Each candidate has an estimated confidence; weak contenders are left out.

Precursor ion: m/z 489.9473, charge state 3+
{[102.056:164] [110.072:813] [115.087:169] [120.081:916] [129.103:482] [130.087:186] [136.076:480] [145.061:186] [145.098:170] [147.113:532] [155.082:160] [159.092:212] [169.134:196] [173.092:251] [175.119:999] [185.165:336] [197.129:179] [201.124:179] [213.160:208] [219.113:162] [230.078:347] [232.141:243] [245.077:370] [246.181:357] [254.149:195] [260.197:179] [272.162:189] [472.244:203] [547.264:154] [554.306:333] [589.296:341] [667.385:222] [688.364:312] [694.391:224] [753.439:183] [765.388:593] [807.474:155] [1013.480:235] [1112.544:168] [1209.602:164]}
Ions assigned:
175.119  y1 +R
232.141  y2 +G
589.296  y5 +LED
688.364  y6 +V
554.306  b6
667.385  b7 +I
102.056  immonium E
Proposed peptides:
1. RAASPAILVLEDGR, 0.90
Molecular formula: C63H110N20O20 | Monoisotopic mass: 1466.8205 Da | Mass error: -0.3 ppm | Bond coverage: 6 of 13 | Protein: Carbamoyl phosphate synthase small chain (carA3, A0ABY3ZBT9) | Position in protein: 13-26 | Observed mass: 1466.820 Da | Residues the ladder does not order: R1-A6, L10-D12

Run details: Sample source (organism): Streptomyces rimosus subsp. rimosus. Protease used: trypsin. MS used: Q Exactive HF. The peak lists were processed by MaxQuant, which moves fragments of known charge to their 1+ m/z.